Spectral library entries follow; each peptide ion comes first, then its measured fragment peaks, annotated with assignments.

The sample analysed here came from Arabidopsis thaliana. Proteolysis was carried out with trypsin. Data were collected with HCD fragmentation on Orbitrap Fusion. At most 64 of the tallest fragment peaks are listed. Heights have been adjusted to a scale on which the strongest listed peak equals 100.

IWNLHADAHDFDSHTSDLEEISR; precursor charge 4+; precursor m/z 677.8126
* Masse 110.044 Int. 9.69
* Masse 110.071 Int. 87.65 (Imm-H)
* Masse 110.874 Int. 13.89
* Masse 116.665 Int. 12.27
* Masse 123.980 Int. 16.35
* Masse 129.465 Int. 12.72
* Masse 141.102 Int. 100.00
* Masse 159.091 Int. 53.22 (Imm-W)
* Masse 180.974 Int. 15.89
* Masse 181.621 Int. 50.63
* Masse 181.640 Int. 38.18
* Masse 187.086 Int. 19.80
* Masse 197.483 Int. 16.85
* Masse 200.139 Int. 17.93
* Masse 209.103 Int. 43.73 (int(HA))
* Masse 224.442 Int. 17.13
* Masse 225.100 Int. 18.15 (int(SH))
* Masse 226.099 Int. 16.71
* Masse 229.207 Int. 16.94
* Masse 262.153 Int. 15.98 (y2)
* Masse 269.188 Int. 20.18
* Masse 272.175 Int. 53.47 (a2)
* Masse 284.103 Int. 27.81
* Masse 300.171 Int. 53.32 (b2)
* Masse 301.129 Int. 32.54 (int(WN))
* Masse 365.192 Int. 17.21 (y6-17(2+))
* Masse 365.576 Int. 18.41
* Masse 375.237 Int. 23.65 (y3)
* Masse 414.214 Int. 29.13 (b3)
* Masse 504.280 Int. 34.38 (y4)
* Masse 593.790 Int. 24.10 (y10(2+))
* Masse 628.304 Int. 27.12 (y11-18(2+))
* Masse 633.313 Int. 37.87 (y5)
* Masse 655.279 Int. 23.86
* Masse 715.439 Int. 53.03
* Masse 721.981 Int. 36.91
* Masse 722.314 Int. 56.98
* Masse 727.990 Int. 72.27 (y19(3+))
* Masse 746.403 Int. 49.80 (y6)
* Masse 768.352 Int. 22.03 (y13(2+))
* Masse 798.024 Int. 37.60
* Masse 803.697 Int. 69.63 (y21(3+))
* Masse 814.500 Int. 22.17
* Masse 832.353 Int. 24.04
* Masse 861.429 Int. 51.03 (y7)
* Masse 865.721 Int. 37.01 (y22(3+))
* Masse 943.545 Int. 35.33
* Masse 948.466 Int. 98.88 (y8)
* Masse 987.434 Int. 28.69 (y17(2+))
* Masse 1022.943 Int. 40.89 (y18(2+))
* Masse 1049.512 Int. 92.33 (y9)
* Masse 1410.042 Int. 22.00
Conf.: very high

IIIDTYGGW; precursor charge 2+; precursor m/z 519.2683
* Masse 82.717 Int. 5.96
* Masse 86.096 Int. 72.51 (Imm-L/I)
* Masse 89.059 Int. 28.49
* Masse 120.081 Int. 16.83
* Masse 133.086 Int. 25.44
* Masse 136.075 Int. 19.04 (Imm-Y)
* Masse 145.918 Int. 5.66
* Masse 159.091 Int. 51.17 (Imm-W)
* Masse 166.087 Int. 7.84
* Masse 181.638 Int. 18.87
* Masse 187.086 Int. 12.24 (y1-18)
* Masse 188.071 Int. 100.00
* Masse 199.180 Int. 57.57 (a2)
* Masse 205.097 Int. 71.19 (y1)
* Masse 216.114 Int. 7.86
* Masse 227.175 Int. 34.91 (b2)
* Masse 229.119 Int. 6.68 (int(ID))
* Masse 239.149 Int. 8.31
* Masse 262.119 Int. 36.28 (y2)
* Masse 312.155 Int. 9.94 (int(IDT-18))
* Masse 319.141 Int. 10.43 (y3)
* Masse 330.167 Int. 13.31 (int(IDT))
* Masse 437.168 Int. 10.25 (int(DTYG))
* Masse 475.221 Int. 6.95
* Masse 482.209 Int. 7.86
* Masse 494.188 Int. 8.43
* Masse 810.733 Int. 7.50
Conf.: very high

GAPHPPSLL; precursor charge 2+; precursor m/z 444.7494
* Masse 86.096 Int. 100.00 (Imm-L/I)
* Masse 86.105 Int. 2.29
* Masse 101.070 Int. 26.49 (a2)
* Masse 110.071 Int. 3.23 (Imm-H)
* Masse 129.065 Int. 12.43 (b2)
* Masse 132.101 Int. 49.90 (y1)
* Masse 166.061 Int. 1.74
* Masse 169.133 Int. 4.51
* Masse 173.128 Int. 2.10 (int(SL-28))
* Masse 181.633 Int. 2.32
* Masse 185.092 Int. 1.78 (int(PS))
* Masse 186.123 Int. 1.68
* Masse 195.112 Int. 2.49 (int(PP))
* Masse 197.128 Int. 2.77
* Masse 201.121 Int. 2.53 (int(SL))
* Masse 207.123 Int. 9.93 (int(PH-28))
* Masse 212.139 Int. 1.79
* Masse 221.103 Int. 3.48
* Masse 226.118 Int. 1.76 (b3)
* Masse 235.118 Int. 14.59 (int(PH))
* Masse 245.185 Int. 7.69 (y2)
* Masse 258.138 Int. 1.73
* Masse 263.113 Int. 2.74
* Masse 264.134 Int. 5.47 (int(PPS-18))
* Masse 274.120 Int. 2.07
* Masse 280.165 Int. 1.67
* Masse 281.161 Int. 2.21
* Masse 282.144 Int. 13.06 (int(PPS))
* Masse 292.171 Int. 1.68
* Masse 299.171 Int. 7.55
* Masse 301.176 Int. 1.64
* Masse 332.170 Int. 1.94 (int(PHP))
* Masse 335.182 Int. 8.76 (a4)
* Masse 349.221 Int. 1.63
* Masse 356.199 Int. 2.94
* Masse 363.177 Int. 23.61 (b4)
* Masse 365.208 Int. 3.57
* Masse 367.234 Int. 9.39
* Masse 377.218 Int. 7.18
* Masse 395.228 Int. 12.72 (int(PPSL))
* Masse 410.203 Int. 1.59
* Masse 413.237 Int. 1.90
* Masse 429.271 Int. 3.49 (y4)
* Masse 431.239 Int. 4.63
* Masse 460.229 Int. 5.99 (b5)
* Masse 495.292 Int. 1.88
* Masse 498.245 Int. 6.91
* Masse 516.255 Int. 10.28 (int(PHPPS))
* Masse 523.286 Int. 5.96
* Masse 526.322 Int. 38.13 (y5)
* Masse 533.283 Int. 3.39
* Masse 587.336 Int. 1.85
* Masse 601.342 Int. 2.58
* Masse 611.330 Int. 3.80
* Masse 616.317 Int. 3.75 (a7)
* Masse 626.303 Int. 16.93 (b7-18)
* Masse 629.340 Int. 6.64 (int(PHPPSL))
* Masse 644.314 Int. 22.80 (b7)
* Masse 686.357 Int. 1.81
* Masse 711.386 Int. 2.31
* Masse 729.401 Int. 8.36 (a8)
* Masse 739.385 Int. 4.39 (b8-18)
* Masse 757.397 Int. 14.51 (b8)
* Masse 760.435 Int. 4.70 (y7)
Conf.: very high

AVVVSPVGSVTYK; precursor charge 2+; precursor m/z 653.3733
* Masse 101.071 Int. 3.16
* Masse 129.102 Int. 4.13 (y1-18)
* Masse 143.118 Int. 31.91 (a2)
* Masse 147.113 Int. 4.73 (y1)
* Masse 169.134 Int. 3.41 (int(PV-28))
* Masse 171.113 Int. 63.38 (b2)
* Masse 171.149 Int. 19.43 (int(VV-28))
* Masse 174.087 Int. 3.55
* Masse 181.622 Int. 9.69
* Masse 185.092 Int. 3.41 (int(SP))
* Masse 187.108 Int. 5.80 (int(VS))
* Masse 197.129 Int. 5.20 (int(PV))
* Masse 199.144 Int. 11.47 (int(VV))
* Masse 202.082 Int. 5.67
* Masse 225.160 Int. 14.82
* Masse 240.134 Int. 3.38
* Masse 242.150 Int. 3.22
* Masse 258.144 Int. 3.45
* Masse 260.198 Int. 7.65
* Masse 270.182 Int. 74.22 (b3)
* Masse 286.176 Int. 8.48 (int(VVS))
* Masse 329.218 Int. 4.82
* Masse 341.182 Int. 4.60 (int(SPVG))
* Masse 341.254 Int. 8.33 (a4)
* Masse 357.213 Int. 11.21
* Masse 360.198 Int. 5.92
* Masse 369.251 Int. 7.86 (b4)
* Masse 380.199 Int. 3.83
* Masse 411.226 Int. 12.40 (y3)
* Masse 422.240 Int. 4.39
* Masse 425.738 Int. 31.42 (y8(2+))
* Masse 428.215 Int. 3.60
* Masse 469.253 Int. 14.44 (y9(2+))
* Masse 489.244 Int. 12.95
* Masse 490.239 Int. 3.87
* Masse 509.272 Int. 5.14
* Masse 510.292 Int. 3.85 (y4)
* Masse 523.293 Int. 5.03
* Masse 527.286 Int. 8.34
* Masse 541.300 Int. 4.20 (int(PVGSVT))
* Masse 602.326 Int. 11.86
* Masse 610.326 Int. 4.31
* Masse 686.353 Int. 5.31
* Masse 695.175 Int. 3.62
* Masse 704.371 Int. 4.35
* Masse 713.370 Int. 3.77
* Masse 730.384 Int. 12.85
* Masse 732.372 Int. 3.40
* Masse 749.418 Int. 6.11
* Masse 753.413 Int. 10.88 (y7)
* Masse 814.440 Int. 8.06
* Masse 841.426 Int. 3.68
* Masse 850.469 Int. 94.38 (y8)
* Masse 858.453 Int. 6.95
* Masse 878.450 Int. 5.73
* Masse 878.954 Int. 13.65
* Masse 921.975 Int. 4.10
* Masse 937.502 Int. 100.00 (y9)
* Masse 938.492 Int. 3.85
* Masse 986.450 Int. 8.18
* Masse 1019.570 Int. 5.63
* Masse 1036.569 Int. 46.63 (y10)
* Masse 1135.638 Int. 13.90 (y11)
* Masse 1155.487 Int. 4.15
Conf.: very high